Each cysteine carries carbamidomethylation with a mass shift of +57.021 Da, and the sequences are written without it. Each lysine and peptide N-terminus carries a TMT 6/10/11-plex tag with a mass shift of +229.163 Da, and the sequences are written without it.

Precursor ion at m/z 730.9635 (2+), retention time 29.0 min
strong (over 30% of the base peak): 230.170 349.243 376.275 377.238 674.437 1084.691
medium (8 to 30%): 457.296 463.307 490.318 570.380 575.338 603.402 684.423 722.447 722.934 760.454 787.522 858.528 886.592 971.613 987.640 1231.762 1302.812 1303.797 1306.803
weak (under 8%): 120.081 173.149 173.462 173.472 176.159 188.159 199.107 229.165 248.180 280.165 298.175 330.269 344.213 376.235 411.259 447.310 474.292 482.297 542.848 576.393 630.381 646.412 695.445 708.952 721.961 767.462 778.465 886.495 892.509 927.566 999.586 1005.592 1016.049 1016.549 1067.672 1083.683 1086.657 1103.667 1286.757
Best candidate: FPTVIALNK - confident, 99%
Elemental formula: C64[13C]8H119N13[15N]2O16
Calculated monoisotopic mass: 1459.9168 Da
Error: -3.0 ppm
Intensity explained: 69%
Cleavages seen: 8 of 8
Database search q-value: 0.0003
Protein match: Putative GTP-binding protein (CTHT_0052700, G0SDR3)
Location: 221-229
Species: Chaetomium thermophilum
Order taken from the database: none
What each peak is: y1+ 376.275, y2+ 490.318, y3+ 603.402, y4+ 674.437, y5+ 787.522, y6+ 886.592, y7+ 987.640, y8+ 1084.691, y8++ 542.848, b1+ 377.238, b2+ 474.292, b3+ 575.338, b6+ 858.528, b7+ 971.613, y8-NH3+ 1067.672, a1+ 349.243, prec-H2O++ 721.961, prec-NH3++ 722.447, PT internal 199.107, PTV-H2O internal 280.165, PTV internal 298.175, PTVI internal 411.259, PTVIA internal 482.297, immonium F 120.081, tag ion 230.170

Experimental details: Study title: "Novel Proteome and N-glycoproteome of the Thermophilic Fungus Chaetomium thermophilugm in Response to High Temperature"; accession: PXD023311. The sample material stems from Thermochaetoides thermophila. Experimental condition: strain: CGMCC 3.17990; material: mycelium; medium: CCM medium; time: 3 days growth; temperature: 30, 50 and 55 °C mixed in one TMT set; fraction: 17. The protease used was trypsin. The measurements used Q Exactive Plus as the mass spectrometer and HCD for fragmentation.